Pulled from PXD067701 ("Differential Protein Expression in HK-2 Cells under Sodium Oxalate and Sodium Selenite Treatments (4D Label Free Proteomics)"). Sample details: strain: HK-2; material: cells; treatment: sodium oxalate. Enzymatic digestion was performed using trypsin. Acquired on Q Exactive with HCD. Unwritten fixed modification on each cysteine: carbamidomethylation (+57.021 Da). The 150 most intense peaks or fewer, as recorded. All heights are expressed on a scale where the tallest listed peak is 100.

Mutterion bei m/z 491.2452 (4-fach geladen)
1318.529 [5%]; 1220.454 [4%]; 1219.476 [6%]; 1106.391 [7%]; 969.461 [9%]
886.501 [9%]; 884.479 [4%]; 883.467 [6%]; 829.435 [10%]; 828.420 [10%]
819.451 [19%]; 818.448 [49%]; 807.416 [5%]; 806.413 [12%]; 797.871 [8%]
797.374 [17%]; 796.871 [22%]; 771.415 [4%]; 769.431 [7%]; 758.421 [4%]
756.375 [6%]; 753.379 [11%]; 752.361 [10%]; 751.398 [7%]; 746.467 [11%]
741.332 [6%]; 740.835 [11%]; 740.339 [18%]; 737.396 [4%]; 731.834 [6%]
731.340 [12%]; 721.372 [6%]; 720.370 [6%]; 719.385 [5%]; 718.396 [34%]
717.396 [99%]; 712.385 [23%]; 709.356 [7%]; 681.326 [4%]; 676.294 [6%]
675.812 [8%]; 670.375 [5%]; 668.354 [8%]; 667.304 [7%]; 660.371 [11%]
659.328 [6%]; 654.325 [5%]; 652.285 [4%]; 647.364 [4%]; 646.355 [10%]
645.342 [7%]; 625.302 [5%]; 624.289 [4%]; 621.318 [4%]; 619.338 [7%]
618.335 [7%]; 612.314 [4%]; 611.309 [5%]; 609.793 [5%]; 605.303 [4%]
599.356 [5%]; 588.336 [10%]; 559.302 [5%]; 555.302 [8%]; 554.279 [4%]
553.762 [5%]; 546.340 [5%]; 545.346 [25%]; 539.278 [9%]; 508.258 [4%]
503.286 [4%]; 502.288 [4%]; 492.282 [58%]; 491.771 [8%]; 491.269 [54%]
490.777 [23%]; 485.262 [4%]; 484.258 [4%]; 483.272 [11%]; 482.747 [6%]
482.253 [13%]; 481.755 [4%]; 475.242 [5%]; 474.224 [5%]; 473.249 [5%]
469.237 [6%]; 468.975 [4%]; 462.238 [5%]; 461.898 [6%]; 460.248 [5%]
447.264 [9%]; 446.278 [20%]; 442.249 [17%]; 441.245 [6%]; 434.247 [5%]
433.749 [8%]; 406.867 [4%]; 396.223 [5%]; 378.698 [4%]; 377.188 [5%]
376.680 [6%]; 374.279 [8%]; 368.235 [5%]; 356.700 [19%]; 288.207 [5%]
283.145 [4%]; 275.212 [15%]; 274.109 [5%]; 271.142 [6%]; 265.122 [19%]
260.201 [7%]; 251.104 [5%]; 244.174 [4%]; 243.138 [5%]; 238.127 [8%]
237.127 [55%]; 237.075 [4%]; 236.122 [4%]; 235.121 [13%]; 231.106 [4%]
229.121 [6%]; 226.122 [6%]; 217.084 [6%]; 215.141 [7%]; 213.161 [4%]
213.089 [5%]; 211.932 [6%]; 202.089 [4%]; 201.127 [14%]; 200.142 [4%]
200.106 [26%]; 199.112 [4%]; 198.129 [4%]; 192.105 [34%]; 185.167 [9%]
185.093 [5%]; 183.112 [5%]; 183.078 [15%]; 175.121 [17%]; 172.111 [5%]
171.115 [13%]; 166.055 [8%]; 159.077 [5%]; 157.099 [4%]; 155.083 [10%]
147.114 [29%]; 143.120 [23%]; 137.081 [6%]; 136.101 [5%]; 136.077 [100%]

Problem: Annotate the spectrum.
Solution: 136.077 -> immonium Y, 147.114 -> y1, 200.106 -> b2, 796.871 -> y13++, 740.339 -> y12++, 797.374 -> y13++ iso1, 183.078 -> b2-NH3, 275.212 -> y2, 806.413 -> y7, 740.835 -> y12++ iso1, 969.461 -> y8, 797.871 -> y13++ iso2, 374.279 -> y3, 675.812 -> y11++, 618.335 -> y5, 667.304 -> y11-NH3++, 741.332 -> y12++ iso2, 137.081 -> immonium Y iso1, 271.142 -> b3, 807.416 -> y7 iso1, 553.762 -> y9++, 172.111 -> a2

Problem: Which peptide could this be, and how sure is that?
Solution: {"AQAVLEEDHYGMEDVKK": 0.99}